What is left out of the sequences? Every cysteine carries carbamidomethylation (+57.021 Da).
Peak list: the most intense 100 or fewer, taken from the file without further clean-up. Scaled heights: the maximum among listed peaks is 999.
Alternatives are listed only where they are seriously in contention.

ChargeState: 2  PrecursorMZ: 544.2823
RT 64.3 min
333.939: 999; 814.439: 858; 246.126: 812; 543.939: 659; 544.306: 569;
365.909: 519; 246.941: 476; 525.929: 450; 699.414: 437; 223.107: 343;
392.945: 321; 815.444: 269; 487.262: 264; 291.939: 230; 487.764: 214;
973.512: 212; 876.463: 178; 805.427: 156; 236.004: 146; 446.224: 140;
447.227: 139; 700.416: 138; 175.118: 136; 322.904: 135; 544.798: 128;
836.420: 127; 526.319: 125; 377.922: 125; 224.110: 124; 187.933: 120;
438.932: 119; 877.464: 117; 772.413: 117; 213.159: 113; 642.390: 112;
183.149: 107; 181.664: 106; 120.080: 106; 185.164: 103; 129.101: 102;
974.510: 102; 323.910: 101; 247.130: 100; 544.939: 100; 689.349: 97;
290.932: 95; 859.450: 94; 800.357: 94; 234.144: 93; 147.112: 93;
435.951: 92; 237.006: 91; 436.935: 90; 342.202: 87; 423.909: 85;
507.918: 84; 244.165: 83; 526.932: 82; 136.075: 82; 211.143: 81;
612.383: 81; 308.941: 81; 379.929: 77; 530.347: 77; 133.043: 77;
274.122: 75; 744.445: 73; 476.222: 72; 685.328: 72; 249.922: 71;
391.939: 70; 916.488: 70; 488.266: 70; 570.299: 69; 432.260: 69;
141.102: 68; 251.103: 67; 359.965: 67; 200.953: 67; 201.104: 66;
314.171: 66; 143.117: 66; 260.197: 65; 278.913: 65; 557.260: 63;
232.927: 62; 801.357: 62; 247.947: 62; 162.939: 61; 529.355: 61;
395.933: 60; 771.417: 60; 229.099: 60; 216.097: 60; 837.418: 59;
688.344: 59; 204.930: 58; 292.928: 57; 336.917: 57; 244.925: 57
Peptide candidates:
1. CIDGPLASVR	very strong
Modifications: only the fixed ones | Elemental formula: C45H78N14O15S | Precursor error: +0.8 ppm | Explained intensity: 20% | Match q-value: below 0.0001 | Taxon: Mycobacterium tuberculosis | Precursor neutral mass: 1086.550 Da
Labelled peaks: 814.439 (y8), 246.126 (a2), 699.414 (y7), 815.444 (y8 M+1), 700.416 (y7 M+1), 175.118 (y1), 642.390 (y6), 247.130 (a2 M+1), 133.043 (a1), 274.122 (b2), 432.260 (y4)

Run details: This sample is of Mycobacterium tuberculosis H37Rv origin. Protease used: trypsin. Data acquired on Orbitrap Eclipse.